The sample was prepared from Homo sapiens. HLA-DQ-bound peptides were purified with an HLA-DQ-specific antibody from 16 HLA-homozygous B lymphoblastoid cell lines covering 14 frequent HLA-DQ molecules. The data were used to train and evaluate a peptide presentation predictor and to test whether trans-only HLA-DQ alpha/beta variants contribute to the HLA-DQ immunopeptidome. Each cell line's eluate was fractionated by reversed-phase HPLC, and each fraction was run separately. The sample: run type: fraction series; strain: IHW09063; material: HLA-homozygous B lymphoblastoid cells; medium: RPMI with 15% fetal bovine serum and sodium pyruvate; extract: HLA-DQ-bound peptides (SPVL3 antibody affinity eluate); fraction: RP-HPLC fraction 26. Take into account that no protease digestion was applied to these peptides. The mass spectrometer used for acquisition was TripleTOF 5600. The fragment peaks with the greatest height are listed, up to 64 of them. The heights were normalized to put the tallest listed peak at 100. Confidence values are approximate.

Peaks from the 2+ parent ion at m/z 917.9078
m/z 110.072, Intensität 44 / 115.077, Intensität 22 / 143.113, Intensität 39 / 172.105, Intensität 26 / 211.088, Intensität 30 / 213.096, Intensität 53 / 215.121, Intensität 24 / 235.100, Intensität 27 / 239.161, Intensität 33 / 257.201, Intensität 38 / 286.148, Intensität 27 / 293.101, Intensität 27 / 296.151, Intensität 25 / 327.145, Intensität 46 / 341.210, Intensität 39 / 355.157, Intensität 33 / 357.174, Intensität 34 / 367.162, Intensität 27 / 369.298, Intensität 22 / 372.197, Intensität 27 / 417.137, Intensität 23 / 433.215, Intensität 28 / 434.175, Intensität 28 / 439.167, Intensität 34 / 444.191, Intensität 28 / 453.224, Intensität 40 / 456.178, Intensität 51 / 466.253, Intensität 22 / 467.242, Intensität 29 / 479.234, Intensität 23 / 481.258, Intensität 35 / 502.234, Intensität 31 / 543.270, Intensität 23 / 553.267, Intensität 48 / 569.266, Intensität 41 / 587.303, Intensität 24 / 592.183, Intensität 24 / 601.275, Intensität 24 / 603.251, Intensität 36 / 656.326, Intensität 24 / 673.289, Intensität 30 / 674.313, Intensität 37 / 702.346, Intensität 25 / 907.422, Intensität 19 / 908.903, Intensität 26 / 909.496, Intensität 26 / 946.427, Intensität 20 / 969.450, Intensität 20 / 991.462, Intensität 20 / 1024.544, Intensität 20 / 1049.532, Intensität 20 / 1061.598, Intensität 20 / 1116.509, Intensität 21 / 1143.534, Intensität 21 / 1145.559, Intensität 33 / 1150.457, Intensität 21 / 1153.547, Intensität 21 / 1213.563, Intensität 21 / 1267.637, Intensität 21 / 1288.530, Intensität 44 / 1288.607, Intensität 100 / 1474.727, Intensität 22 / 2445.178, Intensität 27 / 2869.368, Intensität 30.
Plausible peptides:
1) GLDNFGDFDWVIENHG: probable
Chemical formula: C83H111N21O27
Calculated monoisotopic mass: 1833.7958 Da
Precursor mass error: +2.8 ppm
Matched intensity: 17%
Cleavages seen: 6 of 15
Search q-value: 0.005
Protein: Phosphomevalonate kinase (PMVK, Q15126)
Location: 157-172
Assigned peaks: 213.096 (y(2)) | 456.178 (y(4)) | 327.145 (y(3)) | 110.072 (imm(H)) | 569.266 (y(5)) | 908.903 (prec-H2O²⁺) | 1150.457 (b(10)-NH3) | 1116.509 (y(9)) | 969.450 (y(8))